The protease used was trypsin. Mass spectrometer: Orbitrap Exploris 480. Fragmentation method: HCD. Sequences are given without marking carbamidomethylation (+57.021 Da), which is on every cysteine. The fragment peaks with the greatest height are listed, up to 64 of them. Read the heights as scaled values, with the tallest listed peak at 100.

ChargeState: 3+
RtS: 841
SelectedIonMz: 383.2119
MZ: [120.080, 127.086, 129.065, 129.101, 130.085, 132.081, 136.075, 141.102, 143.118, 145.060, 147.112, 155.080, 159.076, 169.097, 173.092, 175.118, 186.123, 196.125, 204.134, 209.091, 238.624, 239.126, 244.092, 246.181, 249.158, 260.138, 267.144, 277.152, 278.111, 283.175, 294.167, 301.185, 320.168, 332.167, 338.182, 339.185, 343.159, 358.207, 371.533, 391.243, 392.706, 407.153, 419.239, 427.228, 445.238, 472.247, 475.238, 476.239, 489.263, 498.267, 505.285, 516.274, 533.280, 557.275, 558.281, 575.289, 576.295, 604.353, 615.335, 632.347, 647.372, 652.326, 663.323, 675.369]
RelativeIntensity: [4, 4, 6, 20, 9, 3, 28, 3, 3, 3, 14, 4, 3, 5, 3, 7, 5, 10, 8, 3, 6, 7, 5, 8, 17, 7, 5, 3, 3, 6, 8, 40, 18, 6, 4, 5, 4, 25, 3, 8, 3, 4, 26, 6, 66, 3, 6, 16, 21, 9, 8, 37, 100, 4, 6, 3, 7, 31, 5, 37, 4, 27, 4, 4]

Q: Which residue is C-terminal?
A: Lysine, K.

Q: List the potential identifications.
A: RYVNVASGPGK (prob. 99%)

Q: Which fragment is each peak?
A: 533.28 is b4+, 445.24 is y5+, 301.19 is y3+, 632.35 is b5+, 516.27 is y6+, 604.35 is a5+, 136.08 is imm Y, 419.24 is b3+, 358.21 is y4+, 129.10 is y1-H2O+, 320.17 is b2+, 147.11 is y1+, 130.09 is y1-NH3+, 498.27 is y6-H2O+, 204.13 is y2+, 391.24 is a3+, 505.29 is a4+, 283.18 is y3-H2O+, 427.23 is y5-H2O+, 186.12 is y2-H2O+, 267.14 is b4++, 155.08 is internal GP, 127.09 is internal GP-CO, 159.08 is internal AS, 145.06 is internal SG

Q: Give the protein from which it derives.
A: Ubiquitin-like domain-containing protein (fau-1, Q18231), residues 112 to 122.

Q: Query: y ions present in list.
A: y1, y2, y3, y4, y5 and y6.